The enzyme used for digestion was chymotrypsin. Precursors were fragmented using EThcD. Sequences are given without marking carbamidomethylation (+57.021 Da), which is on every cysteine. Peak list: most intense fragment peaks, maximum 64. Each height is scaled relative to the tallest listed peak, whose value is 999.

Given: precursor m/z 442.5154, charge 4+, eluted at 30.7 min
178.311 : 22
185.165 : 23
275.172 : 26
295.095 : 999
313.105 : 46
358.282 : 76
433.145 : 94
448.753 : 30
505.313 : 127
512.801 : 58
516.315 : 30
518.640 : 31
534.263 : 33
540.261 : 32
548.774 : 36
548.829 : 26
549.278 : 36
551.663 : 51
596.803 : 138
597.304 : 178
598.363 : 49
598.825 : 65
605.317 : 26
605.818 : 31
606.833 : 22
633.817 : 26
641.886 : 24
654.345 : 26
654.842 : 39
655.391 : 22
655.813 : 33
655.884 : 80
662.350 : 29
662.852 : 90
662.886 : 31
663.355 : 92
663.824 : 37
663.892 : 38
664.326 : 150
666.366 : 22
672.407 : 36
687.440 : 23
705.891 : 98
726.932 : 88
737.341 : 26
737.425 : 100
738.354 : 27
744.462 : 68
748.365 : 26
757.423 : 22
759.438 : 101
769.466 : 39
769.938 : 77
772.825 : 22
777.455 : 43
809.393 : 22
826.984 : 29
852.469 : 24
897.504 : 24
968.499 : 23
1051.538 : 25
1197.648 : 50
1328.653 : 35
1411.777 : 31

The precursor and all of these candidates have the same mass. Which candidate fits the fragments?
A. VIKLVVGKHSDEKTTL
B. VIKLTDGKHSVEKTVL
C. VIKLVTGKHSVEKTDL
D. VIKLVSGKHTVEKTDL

VIKLTDGKHSVEKTVL, choice B. Matched b, y, c and z ions stand at 5 for A, 20 for B, 7 for C and 7 for D.

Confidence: secure
Identified fragments:
606.833  y11(2+)
672.407  z6
759.438  z7
448.753  z8(2+)
512.801  z9(2+)
598.825  z11(2+)
705.891  z13(2+)
769.938  z14(2+)
358.282  c3
687.440  c6
744.462  c7
505.313  c9(2+)
548.829  c10(2+)
598.363  c11(2+)
662.886  c12(2+)
726.932  c13(2+)
777.455  c14(2+)
518.640  c14(3+)
826.984  c15(2+)
551.663  c15(3+)
897.504  z8+1
1197.648  z11+1
1411.777  z13+1
185.165  a2